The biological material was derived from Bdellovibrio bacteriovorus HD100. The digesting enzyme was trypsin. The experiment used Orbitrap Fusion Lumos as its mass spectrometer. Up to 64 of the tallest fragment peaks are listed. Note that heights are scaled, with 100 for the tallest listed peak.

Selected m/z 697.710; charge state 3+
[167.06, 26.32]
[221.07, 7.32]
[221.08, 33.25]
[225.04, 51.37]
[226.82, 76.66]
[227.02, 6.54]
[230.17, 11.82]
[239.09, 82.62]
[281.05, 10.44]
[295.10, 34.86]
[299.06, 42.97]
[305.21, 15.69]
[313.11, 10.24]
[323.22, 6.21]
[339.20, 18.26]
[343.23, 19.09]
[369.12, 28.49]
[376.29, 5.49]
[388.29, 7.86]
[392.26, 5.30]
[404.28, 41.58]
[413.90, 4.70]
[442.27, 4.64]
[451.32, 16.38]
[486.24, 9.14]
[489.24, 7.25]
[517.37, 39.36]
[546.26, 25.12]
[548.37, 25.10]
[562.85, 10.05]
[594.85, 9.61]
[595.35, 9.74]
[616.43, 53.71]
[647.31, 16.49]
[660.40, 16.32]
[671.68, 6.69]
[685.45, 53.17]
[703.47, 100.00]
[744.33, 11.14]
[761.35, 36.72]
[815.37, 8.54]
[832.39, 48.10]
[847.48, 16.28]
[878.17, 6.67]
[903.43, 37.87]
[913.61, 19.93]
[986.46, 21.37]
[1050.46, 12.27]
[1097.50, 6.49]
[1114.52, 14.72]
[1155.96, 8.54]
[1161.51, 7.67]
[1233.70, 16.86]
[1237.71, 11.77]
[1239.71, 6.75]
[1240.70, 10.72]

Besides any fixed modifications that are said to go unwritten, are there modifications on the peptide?
Yes, namely a TMTpro tag on the N-terminus and oxidation on M8.

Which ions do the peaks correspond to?
489.24 y4
546.26 y5
647.31 y6
761.35 y7
832.39 y8
903.43 y9
1050.46 y10
404.28 b1
517.37 b2
616.43 b3
703.47 b4
913.61 b6
744.33 y7-NH3
815.37 y8-NH3
986.46 y10-CH4SO
1114.52 y11-CH4SO
685.45 b4-H2O
376.29 a1
339.20 PLQ internal
486.24 PLQM(ox) internal
305.21 tag ion

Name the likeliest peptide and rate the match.
* (tmtpro)-VIVSPLQM(ox)AANTGGQER, 99%

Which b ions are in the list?
b1, b2, b3, b4 and b6.

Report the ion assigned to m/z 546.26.
At m/z 546.26: y5, corresponding to the last 5 residues (GGQER), charge 1+.